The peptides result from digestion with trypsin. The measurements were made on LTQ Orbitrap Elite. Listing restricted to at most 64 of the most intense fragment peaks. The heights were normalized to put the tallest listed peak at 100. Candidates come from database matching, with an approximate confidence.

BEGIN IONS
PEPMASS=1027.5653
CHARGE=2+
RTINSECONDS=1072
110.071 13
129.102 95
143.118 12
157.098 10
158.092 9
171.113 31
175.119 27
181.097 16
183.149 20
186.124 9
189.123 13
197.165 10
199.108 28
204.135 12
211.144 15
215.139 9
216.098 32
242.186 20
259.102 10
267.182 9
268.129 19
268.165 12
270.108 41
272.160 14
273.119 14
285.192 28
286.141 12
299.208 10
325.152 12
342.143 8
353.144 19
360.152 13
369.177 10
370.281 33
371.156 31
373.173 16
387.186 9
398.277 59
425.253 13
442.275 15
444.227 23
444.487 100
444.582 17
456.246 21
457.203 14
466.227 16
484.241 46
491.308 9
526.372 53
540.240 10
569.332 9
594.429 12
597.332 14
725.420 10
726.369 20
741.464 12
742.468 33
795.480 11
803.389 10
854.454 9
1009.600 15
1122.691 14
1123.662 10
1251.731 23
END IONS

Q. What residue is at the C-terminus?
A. G (glycine).

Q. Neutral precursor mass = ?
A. M = (m/z − 1.00728) × 2 = 2053.116 Da.

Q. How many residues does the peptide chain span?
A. It contains 21 residues.

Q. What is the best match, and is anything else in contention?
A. KGVLKPGDTLIEPTSGNTGLG
Probability: 0.99

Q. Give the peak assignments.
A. y2-H2O 171.11, b2 186.12, y2 189.12, int. SGN 259.10, b3-H2O 267.18, int. PTS-H2O 268.13, b3-NH3 268.17, int. PGD 270.11, int. TGL 272.16, int. GNT 273.12, b3 285.19, int. PTS 286.14, int. TSGN 360.15, a4 370.28, int. PGDT 371.16, int. GDTL 387.19, b4 398.28, int. PTSGN 457.20, int. PGDTL 484.24, b5 526.37, b14^2 725.42, b8 795.48, y9 803.39, b10 1009.60, b11 1122.69, b12 1251.73

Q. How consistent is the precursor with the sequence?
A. We calculate m/z 1027.5600, so the error is +5.1 ppm.

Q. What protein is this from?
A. cystathionine beta-synthase (CLF_110105, G7YK97, Clonorchis sinensis), residues 745 to 765 (other genes whose proteins hold it: 1).

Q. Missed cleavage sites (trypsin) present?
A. It contains 1, located after K1.

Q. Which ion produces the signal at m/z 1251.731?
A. m/z 1251.731 is assigned as b12, that is, the first 12 residues (KGVLKPGDTLIE), charge 1+.